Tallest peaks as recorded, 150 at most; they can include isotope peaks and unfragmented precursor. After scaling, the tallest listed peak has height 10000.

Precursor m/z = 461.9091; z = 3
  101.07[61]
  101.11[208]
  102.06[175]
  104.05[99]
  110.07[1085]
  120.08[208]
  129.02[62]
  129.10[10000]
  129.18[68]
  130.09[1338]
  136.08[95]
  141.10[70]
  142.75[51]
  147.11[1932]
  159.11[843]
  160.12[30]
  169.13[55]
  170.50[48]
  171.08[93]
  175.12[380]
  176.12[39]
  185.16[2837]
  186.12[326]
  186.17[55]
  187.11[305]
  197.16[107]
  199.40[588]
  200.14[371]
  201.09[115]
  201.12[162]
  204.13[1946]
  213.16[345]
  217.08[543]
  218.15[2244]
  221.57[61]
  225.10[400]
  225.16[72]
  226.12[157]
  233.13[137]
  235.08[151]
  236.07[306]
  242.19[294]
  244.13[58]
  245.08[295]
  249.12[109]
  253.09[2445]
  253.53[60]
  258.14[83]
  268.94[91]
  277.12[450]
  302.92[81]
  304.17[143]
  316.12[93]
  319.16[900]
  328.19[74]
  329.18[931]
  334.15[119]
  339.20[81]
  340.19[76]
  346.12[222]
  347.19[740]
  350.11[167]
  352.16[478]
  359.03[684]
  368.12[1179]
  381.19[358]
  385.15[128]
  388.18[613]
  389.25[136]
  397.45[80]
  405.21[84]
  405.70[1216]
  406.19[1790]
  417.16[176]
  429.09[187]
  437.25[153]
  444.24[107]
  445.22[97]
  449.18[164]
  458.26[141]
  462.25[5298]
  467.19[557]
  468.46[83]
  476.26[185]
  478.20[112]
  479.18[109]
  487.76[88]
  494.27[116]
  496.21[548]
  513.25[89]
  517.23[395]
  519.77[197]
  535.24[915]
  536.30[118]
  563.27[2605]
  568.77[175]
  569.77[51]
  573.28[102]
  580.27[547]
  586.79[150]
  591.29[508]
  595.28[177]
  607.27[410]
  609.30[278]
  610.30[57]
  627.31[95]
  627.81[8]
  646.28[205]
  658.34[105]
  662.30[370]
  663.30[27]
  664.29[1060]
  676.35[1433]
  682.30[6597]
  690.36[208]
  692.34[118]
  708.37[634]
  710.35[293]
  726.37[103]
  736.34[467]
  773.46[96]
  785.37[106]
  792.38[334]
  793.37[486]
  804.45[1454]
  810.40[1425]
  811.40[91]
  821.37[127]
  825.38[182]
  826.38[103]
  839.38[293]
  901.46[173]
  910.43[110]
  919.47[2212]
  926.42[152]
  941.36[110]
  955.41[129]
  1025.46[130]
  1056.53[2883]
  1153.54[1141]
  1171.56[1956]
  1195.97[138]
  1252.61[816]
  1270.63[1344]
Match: LVDHDKITDEAK 99%
Formula: C59H98N16O22
Theoretical neutral mass: 1382.7042 Da
Precursor mass error: +0.9 ppm
Residues whose order the peaks leave open: T8-D9
Peak identities: y1-H2O = 129.10 | y9 = 1056.53 | a2 = 185.16 | y5 = 563.27 | y2 = 218.15 | y8 = 919.47 | y10 = 1171.56 | y1 = 147.11 | y7 = 804.45 | y6 = 676.35 | y11 = 1270.63 | y1-NH3 = 130.09 | internal DHD = 368.12 | imm. H = 110.07 | y3-H2O = 329.18 | y11-H2O = 1252.61 | y3 = 347.19 | b6 = 708.37 | internal VDHD = 467.19 | internal DHDK = 496.21 | b5 = 580.27 | internal VDH = 352.16 | y2-H2O = 200.14 | internal HDK = 381.19 | b2 = 213.16 | internal TDE = 346.12 | b6-H2O = 690.36 | imm. K = 101.11 | y9-H2O 2+ = 519.77 | internal TDEA = 417.16 | imm. E = 102.06 | y8-H2O = 901.46 | y2-NH3 = 201.12 | internal DKIT = 458.26 | internal HDKI = 494.27 | y6-H2O = 658.34 | internal DEA = 316.12 | b3 = 328.19 | a2 13C = 186.17
Looks chimeric with: IKFESDGK/2 at m/z 462.25, with y2 = 204.13 | b2 = 242.19 | y3 = 319.16 | b3 = 389.25 | y4 = 406.19 | y5 = 535.24 | y6 = 682.30 | y7 = 810.40

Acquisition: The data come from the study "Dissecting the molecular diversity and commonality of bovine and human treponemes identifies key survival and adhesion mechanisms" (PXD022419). The sample: organism: Treponema phagedenis; material: cell pellet. Protease: trypsin. Instrument of acquisition: Q Exactive.